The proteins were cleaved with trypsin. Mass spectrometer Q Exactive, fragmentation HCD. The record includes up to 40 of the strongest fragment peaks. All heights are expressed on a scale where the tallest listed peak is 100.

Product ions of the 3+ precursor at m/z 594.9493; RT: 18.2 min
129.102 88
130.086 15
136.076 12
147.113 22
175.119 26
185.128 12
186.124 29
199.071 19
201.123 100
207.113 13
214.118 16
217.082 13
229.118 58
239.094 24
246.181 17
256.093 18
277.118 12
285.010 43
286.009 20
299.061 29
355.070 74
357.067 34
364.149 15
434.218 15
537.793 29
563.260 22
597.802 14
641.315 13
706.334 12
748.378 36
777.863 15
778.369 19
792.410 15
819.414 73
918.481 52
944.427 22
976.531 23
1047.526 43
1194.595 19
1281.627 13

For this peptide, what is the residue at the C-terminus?
Arginine, i.e. R.

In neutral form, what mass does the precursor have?
1781.826 Da. Working: subtract the proton mass 1.00728 from the m/z, then multiply by 3.

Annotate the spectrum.
175.119 (y1 +R), 434.218 (y3 +C(+57.02)V), 563.260 (y4 +E), 748.378 (y5 +K(+57.02)), 819.414 (y6 +A), 918.481 (y7 +V), 1047.526 (y8 +E), 1194.595 (y9 +F), 597.802 (y9^2), 1281.627 (y10 +S), 641.315 (y10^2), 777.863 (y13^2 +GSE), 229.118 (b2 +VE), 201.123 (a2), 199.071 (internal-SE-H2O), 217.082 (internal-SE), 277.118 (internal-FE), 364.149 (internal-ESF), 778.369 (y13^2+i)

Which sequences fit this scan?
VEGSESFEVAK(+57.02)EC(+57.02)VR
Match confidence: highly likely, 90%

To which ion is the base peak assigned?
The identity of the m/z 201.123 peak is a2: the first 2 residues (VE), charge 1+, minus CO.

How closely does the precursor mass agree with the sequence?
Theoretical m/z 594.9491; mass error +0.4 ppm.

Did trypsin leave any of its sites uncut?
Count: 0.